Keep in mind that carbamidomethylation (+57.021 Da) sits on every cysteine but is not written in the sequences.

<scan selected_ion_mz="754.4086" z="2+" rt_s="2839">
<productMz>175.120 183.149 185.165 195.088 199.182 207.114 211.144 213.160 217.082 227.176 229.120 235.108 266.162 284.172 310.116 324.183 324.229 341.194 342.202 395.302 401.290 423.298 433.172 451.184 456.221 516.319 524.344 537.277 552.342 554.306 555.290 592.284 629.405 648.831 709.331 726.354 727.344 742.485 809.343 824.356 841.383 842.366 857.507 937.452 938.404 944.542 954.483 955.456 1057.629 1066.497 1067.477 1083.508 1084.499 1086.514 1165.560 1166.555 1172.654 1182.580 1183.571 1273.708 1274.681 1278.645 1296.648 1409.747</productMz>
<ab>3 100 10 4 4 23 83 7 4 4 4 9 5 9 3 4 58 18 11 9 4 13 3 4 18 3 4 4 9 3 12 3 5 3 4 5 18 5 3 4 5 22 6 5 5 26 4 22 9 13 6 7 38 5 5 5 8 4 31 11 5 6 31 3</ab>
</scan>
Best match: SFTDISDLIDILR
Estimated probability: 99%
PTMs: none
Explained intensity: 15%
Bonds covered: 10 of 12
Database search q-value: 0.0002
Stretches of unproven order: S1-F2
Marked peaks:
y8	944.542
a2	207.114
y11	1273.708
y9	1057.629
b2	235.108
y10	1172.654
y7	857.507
y6	742.485
y5	629.405
y3	401.290
b4	451.184
y4	516.319
y1	175.120
b4-H2O	433.172

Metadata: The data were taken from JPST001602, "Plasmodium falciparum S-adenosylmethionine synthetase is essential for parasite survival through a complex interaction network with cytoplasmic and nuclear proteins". Recorded for this sample: organism: Plasmodium falciparum; strain: NF54; extract: streptavidin pull-down of biotinylated proteins; method: nanoLC-MS/MS Orbitrap Exploris 480 DDA positive mode. Enzyme used for proteolysis: trypsin. Fragmentation was carried out by HCD.